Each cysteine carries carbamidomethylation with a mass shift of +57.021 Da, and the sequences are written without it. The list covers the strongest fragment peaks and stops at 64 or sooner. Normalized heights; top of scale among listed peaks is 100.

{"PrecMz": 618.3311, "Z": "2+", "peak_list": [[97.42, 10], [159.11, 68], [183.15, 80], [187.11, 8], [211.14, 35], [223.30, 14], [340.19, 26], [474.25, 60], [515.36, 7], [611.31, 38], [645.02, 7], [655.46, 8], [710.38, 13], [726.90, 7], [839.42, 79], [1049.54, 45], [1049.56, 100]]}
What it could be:
  SVPIEVHPMAR - very strong, 99%
Calculated monoisotopic mass: 1234.6492 Da
Precursor mass error: -1.3 ppm
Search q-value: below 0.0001
Source protein: Ribose 5-phosphate isomerase A (rpiA, A0A060HME7)
Precursor neutral mass: 1234.648 Da
Matched peaks:
159.11: a(2)
183.15: PI-CO internal
187.11: b(2)
211.14: PI internal
340.19: PIE internal
474.25: y(4)
611.31: y(5)
710.38: y(6)
839.42: y(7)
1049.56: y(9)

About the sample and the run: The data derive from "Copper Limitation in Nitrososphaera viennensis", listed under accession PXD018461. The sample originates from Nitrososphaera viennensis EN76. The sample: strain: EN76; material: cells; treatment: copper limitation (TETA chelator); time: 13 days; extract: TRIzol protein extract. The proteins had been digested by trypsin. The instrument was Q Exactive Plus. The software merged each recognised isotope cluster into one peak at charge 1.